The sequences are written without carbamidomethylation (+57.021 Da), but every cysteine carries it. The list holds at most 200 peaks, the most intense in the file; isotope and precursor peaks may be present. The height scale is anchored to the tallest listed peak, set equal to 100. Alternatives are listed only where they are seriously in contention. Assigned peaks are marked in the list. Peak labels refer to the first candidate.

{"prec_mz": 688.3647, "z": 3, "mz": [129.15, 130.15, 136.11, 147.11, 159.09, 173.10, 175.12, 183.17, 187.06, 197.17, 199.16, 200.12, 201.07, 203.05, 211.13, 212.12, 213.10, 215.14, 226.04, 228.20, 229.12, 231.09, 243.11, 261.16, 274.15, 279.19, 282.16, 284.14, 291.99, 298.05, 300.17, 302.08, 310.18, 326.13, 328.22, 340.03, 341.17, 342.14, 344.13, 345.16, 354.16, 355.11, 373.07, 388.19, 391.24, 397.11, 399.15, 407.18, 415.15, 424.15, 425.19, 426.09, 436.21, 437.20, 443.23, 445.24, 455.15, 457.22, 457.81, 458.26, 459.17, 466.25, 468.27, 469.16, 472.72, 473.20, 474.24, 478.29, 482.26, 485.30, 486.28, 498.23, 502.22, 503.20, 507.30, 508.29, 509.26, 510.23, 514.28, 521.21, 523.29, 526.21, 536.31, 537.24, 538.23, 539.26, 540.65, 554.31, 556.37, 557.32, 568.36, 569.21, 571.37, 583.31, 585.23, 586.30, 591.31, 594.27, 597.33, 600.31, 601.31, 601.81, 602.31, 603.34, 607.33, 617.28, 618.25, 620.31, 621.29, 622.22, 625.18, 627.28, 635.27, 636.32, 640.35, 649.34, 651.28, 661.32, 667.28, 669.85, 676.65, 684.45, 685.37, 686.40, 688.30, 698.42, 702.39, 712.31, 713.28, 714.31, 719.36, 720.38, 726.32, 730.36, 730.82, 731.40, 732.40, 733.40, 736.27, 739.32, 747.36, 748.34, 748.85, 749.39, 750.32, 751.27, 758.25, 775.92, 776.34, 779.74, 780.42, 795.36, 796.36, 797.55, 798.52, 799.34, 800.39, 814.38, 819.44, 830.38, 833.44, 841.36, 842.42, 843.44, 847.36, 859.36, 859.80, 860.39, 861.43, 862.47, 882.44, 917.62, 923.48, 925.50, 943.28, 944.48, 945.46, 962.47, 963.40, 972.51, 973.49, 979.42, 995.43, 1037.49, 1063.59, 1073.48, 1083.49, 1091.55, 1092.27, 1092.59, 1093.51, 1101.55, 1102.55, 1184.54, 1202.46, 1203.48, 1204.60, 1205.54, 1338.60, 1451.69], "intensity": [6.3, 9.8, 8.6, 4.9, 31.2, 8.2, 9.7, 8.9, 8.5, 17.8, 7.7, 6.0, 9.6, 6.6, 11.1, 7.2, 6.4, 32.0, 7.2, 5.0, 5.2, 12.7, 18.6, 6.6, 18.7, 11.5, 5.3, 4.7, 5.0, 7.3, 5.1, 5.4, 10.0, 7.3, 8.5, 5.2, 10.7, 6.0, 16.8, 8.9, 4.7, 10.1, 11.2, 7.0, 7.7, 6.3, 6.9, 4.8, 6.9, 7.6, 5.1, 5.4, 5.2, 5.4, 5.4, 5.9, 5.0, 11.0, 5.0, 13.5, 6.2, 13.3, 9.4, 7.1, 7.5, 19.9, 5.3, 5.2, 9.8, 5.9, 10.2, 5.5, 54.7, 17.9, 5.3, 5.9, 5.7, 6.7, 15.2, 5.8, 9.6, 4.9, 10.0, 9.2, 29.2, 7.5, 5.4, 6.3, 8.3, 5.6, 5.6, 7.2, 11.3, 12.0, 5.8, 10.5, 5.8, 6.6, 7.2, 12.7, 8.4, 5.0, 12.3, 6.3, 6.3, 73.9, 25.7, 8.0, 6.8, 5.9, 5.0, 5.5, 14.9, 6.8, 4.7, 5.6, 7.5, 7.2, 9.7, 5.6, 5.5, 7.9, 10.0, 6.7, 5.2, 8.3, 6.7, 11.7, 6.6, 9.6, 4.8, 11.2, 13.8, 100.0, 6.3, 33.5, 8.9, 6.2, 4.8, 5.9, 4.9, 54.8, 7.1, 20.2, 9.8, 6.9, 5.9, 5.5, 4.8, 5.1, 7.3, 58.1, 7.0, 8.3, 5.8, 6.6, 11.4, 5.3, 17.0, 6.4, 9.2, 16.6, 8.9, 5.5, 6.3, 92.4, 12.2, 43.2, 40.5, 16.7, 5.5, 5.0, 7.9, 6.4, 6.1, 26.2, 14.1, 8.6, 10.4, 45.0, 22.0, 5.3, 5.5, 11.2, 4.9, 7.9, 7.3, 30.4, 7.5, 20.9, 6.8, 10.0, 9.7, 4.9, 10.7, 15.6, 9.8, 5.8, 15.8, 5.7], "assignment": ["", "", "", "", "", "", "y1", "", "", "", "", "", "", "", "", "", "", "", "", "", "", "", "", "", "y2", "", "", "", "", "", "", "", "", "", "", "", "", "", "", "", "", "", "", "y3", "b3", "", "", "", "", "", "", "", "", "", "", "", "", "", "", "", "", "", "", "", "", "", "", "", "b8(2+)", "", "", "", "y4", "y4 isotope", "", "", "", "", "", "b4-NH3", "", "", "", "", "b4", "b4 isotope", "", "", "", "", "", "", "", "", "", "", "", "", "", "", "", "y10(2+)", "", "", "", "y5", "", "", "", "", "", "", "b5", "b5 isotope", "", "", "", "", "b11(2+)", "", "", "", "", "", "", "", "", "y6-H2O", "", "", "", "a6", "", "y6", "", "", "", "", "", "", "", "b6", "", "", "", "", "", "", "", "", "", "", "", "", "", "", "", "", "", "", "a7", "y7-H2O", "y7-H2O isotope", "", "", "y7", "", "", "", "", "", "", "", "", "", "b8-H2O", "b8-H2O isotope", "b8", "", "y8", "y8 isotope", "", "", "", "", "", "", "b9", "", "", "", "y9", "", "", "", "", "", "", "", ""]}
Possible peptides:
- KFDFPIITEIEIDNNVR (0.99)
Modifications: none; Bonds covered: 14 of 16; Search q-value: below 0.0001; From protein: Uncharacterized protein (Tery_2960, Q110F3); Location: 55-71

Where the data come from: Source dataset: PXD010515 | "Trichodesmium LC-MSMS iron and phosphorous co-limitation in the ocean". In terms of species, the sample is from Trichodesmium erythraeum IMS101. Conditions of this sample: strain: IMS101. Proteins were cut into peptides with trypsin. Data were collected on Orbitrap Fusion. Low-resolution MS/MS; allow 0.5 m/z on fragment masses.